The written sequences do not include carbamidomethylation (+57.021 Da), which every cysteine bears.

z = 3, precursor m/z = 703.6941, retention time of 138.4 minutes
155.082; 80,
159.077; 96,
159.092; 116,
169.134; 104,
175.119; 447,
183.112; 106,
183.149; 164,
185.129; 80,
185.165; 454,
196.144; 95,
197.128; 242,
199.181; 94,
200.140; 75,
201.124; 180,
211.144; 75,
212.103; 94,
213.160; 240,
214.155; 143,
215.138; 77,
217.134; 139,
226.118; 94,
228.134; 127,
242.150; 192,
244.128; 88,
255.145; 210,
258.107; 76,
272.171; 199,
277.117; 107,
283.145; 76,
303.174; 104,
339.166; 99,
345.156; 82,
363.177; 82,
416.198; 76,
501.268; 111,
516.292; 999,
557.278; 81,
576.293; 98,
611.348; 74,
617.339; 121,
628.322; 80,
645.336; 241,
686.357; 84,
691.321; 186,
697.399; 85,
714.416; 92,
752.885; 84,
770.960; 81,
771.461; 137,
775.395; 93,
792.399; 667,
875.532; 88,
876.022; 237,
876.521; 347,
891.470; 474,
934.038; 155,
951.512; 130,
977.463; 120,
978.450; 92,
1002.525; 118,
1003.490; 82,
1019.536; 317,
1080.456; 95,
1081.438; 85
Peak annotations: 175.119 is y1, 272.171 is y2, 516.292 is y4, 645.336 is y5, 792.399 is y6, 891.470 is y7, 1019.536 is y8, 213.160 is b2, 617.339 is b6, 775.395 is b8, 977.463 is b10, 255.145 is y2-NH3, 501.268 is y8-H2O^2, 686.357 is b7-H2O, 185.165 is a2, 159.077 is int SA, 200.140 is int QV-CO, 214.155 is int IQ-CO, 228.134 is int QV, 242.150 is int IQ, 258.107 is int EAG, 277.117 is int FE
Proposed sequence: LVEAGFSASDIQVFEPFPR [0.99]
Theoretical neutral mass: 2108.0579 Da; Share of listed intensity explained: 54%; Bonds covered: 11 of 18; Protein: Peptidase M20 dimerisation domain-containing protein (Rmet_3665, Q1LH39); Position in protein: 77-95; Species: Cupriavidus metallidurans; Measured neutral mass: 2108.060 Da; Residues whose order the peaks leave open: L1-V2, E3-F6, S7-A8, S9-D10, P16-F17

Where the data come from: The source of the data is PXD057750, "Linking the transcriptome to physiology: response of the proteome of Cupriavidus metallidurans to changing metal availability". Sample origin: Cupriavidus metallidurans CH34. Recorded for this sample: medium: Tris-buffered mineral salt medium with sodium gluconate. Digestion of the proteins employed trypsin. Setup: Orbitrap Exploris 480, HCD.